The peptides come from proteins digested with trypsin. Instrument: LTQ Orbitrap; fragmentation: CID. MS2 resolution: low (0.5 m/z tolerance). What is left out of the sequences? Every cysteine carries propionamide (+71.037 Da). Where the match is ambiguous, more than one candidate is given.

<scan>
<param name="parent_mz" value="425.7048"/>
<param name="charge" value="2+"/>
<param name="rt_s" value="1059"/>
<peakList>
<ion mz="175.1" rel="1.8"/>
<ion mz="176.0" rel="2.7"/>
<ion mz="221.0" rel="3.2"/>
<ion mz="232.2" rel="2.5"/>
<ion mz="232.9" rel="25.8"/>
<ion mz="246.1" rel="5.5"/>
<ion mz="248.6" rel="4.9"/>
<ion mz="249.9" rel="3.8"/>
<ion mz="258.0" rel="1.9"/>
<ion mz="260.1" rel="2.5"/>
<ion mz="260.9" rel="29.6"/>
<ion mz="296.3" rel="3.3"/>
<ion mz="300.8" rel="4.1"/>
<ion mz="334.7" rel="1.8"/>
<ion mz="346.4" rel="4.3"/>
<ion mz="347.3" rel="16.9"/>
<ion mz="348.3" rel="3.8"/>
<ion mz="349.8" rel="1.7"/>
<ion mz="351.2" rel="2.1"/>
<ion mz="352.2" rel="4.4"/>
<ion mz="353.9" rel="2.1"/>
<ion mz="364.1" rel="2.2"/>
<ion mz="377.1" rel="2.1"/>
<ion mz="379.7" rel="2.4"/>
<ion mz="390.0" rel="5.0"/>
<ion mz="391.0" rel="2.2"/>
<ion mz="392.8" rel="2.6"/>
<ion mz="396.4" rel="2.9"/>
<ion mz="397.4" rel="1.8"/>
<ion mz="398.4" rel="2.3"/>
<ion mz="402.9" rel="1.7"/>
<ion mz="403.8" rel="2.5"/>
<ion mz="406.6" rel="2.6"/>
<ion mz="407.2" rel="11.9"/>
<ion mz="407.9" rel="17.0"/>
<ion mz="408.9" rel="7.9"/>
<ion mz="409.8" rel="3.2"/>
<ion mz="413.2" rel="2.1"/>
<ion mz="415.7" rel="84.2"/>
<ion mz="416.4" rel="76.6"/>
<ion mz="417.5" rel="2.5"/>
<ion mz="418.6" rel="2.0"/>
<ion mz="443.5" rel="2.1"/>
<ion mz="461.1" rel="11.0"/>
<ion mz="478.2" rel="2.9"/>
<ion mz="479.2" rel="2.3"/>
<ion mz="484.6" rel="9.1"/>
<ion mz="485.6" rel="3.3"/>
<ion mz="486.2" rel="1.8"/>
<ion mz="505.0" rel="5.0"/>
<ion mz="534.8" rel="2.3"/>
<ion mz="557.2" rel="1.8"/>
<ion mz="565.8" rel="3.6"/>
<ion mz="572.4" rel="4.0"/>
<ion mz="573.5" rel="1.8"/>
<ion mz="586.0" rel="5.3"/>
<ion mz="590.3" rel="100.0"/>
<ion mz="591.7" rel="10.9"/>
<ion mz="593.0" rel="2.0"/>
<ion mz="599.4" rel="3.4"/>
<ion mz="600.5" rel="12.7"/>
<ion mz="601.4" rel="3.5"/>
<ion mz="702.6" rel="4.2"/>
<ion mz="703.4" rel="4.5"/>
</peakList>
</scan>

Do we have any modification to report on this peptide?
Nope.

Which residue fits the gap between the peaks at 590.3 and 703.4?
With a residue mass of 113.1, leucine or isoleucine (L/I) matches the gap of 113.1.

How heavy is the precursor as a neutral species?
It comes to 849.395 Da, via (m/z − 1.00728) × 2.

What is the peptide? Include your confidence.
1. FLEDNGR: 0.99

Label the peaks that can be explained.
{"232.2": "y2", "260.9": "b2", "390.0": "b3", "416.4": "p-18(2+)", "461.1": "y4", "590.3": "y5", "703.4": "y6"}

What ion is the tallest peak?
m/z 590.3 is identified as y5, representing the last 5 residues (EDNGR), charge 1+.

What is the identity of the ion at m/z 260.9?
At m/z 260.9: b2, corresponding to the first 2 residues (FL), charge 1+.